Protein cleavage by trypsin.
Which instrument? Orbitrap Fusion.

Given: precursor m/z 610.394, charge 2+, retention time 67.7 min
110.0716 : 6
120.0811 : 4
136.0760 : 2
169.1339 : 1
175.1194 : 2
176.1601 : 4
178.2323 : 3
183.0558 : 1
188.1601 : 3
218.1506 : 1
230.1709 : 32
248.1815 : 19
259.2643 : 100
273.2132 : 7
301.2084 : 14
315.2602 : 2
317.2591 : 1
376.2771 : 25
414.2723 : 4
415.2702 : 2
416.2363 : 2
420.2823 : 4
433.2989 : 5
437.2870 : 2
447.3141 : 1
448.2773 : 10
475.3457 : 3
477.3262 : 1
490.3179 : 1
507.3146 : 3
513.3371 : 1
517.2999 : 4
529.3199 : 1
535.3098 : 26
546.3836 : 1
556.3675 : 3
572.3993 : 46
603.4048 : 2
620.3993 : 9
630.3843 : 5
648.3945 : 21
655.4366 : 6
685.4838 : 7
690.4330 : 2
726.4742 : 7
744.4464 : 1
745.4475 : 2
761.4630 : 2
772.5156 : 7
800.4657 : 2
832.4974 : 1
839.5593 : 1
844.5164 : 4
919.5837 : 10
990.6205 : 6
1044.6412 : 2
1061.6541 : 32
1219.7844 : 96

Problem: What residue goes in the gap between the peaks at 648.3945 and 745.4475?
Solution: Gap: 97.0530 | Match: proline (P) | Residue mass: 97.0528

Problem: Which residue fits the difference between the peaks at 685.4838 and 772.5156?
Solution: The interval measures 87.0318 and matches serine (S), residue mass 87.0320.

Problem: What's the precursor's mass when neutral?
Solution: Taking the proton mass 1.00728 off the m/z and then multiplying by 2 gives 1218.773 Da.

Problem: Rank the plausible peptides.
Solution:
1) (+229.16)-AFSLPVK(+229.16) (prob. 99%)

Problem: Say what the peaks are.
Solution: 1219.7844 -> precursor, 572.3993 -> y3, 230.1709 -> cleaved tag, 535.3098 -> b3, 376.2771 -> y1, 648.3945 -> b4, 301.2084 -> b1, 919.5837 -> y6, 448.2773 -> b2, 620.3993 -> a4, 772.5156 -> y5, 273.2132 -> a1, 685.4838 -> y4, 630.3843 -> b4-H2O, 844.5164 -> b6, 120.0811 -> immonium F, 420.2823 -> a2, 517.2999 -> b3-H2O, 507.3146 -> a3, 475.3457 -> y2, 745.4475 -> b5

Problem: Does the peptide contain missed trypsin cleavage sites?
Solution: No missed sites.

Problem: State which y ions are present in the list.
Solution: y1, y2, y3, y4, y5 and y6.